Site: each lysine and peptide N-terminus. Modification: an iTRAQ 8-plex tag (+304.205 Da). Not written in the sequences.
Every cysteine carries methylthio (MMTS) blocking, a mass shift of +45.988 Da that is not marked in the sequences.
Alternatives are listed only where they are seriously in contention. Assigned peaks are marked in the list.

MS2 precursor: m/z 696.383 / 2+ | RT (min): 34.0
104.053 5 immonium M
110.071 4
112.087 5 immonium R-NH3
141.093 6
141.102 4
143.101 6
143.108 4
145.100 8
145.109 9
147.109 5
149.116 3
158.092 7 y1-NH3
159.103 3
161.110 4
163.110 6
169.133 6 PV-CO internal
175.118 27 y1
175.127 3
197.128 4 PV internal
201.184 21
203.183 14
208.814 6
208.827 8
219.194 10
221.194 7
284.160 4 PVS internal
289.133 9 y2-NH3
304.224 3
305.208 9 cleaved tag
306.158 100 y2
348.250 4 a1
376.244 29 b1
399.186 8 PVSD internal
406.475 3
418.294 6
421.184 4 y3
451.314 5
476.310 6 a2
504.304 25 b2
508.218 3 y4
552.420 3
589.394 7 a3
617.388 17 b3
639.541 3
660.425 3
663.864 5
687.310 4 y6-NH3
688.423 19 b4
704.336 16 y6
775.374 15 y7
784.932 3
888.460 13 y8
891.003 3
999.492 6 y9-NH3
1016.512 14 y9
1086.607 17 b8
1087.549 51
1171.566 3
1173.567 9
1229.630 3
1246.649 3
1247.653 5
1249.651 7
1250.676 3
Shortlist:
* AQLAPVSDMR (firm)
Chemical formula: C52[13C]7H102N17[15N]O18S
Theoretical neutral mass: 1390.7545 Da
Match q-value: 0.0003
Measured neutral mass: 1390.751 Da
Stretches of unproven order: P5-V6

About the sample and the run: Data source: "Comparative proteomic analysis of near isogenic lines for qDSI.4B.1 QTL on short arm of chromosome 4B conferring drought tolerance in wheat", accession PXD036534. Organism of origin: Triticum aestivum. Conditions of this sample: strain: near-isogenic line pair qDSI.4B.1-8; material: flag leaf; time: 7 days after anthesis; fraction: 8. Protein cleavage by trypsin. The mass spectrometer was Q Exactive HF.